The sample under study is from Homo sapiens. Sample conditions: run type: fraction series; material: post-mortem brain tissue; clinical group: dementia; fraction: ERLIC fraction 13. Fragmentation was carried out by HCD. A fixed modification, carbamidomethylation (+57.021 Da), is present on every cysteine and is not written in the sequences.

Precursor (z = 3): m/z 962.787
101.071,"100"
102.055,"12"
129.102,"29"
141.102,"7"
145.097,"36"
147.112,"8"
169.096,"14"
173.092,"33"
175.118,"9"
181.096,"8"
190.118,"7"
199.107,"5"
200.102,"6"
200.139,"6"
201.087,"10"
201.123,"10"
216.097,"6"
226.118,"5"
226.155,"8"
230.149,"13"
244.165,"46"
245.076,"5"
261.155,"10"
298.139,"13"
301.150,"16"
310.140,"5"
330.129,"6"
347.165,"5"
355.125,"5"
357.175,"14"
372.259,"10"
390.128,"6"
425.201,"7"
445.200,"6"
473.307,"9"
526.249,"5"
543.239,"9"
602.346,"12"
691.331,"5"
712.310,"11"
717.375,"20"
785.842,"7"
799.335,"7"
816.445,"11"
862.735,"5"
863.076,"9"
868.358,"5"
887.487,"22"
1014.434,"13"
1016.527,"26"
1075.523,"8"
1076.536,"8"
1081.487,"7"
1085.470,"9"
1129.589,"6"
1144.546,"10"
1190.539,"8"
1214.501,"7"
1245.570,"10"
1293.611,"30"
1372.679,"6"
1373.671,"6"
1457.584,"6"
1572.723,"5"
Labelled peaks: {"Q immonium": 101.071, "E immonium": 102.055, "y1-H2O": 129.102, "a2": 145.097, "y1": 147.112, "b2": 173.092, "y2-H2O": 226.155, "y2": 244.165, "b3": 301.150, "internal-AEE": 330.129, "internal-ENI": 357.175, "y3": 372.259, "internal-PPTE": 425.201, "y4": 473.307, "internal-PPTET": 526.249, "y5": 602.346, "y6": 717.375, "y7": 816.445, "y24+++": 862.735, "y24+++ 13C": 863.076, "y8": 887.487, "y9": 1016.527, "y24++": 1293.611, "y12": 1372.679, "y12 13C": 1373.671}
Candidate: TAQPPTETGESSQAEENIEAVDETKPK
ID confidence: 99%
Also possible: none in contention
Mods: none | Elemental formula: C119H192N32O51 | Explained intensity: 62% | Protein's organism: Homo sapiens | Neutral mass: 2885.339 Da | Order not shown by the fragments: T1-A2, P4-E15, E16-I18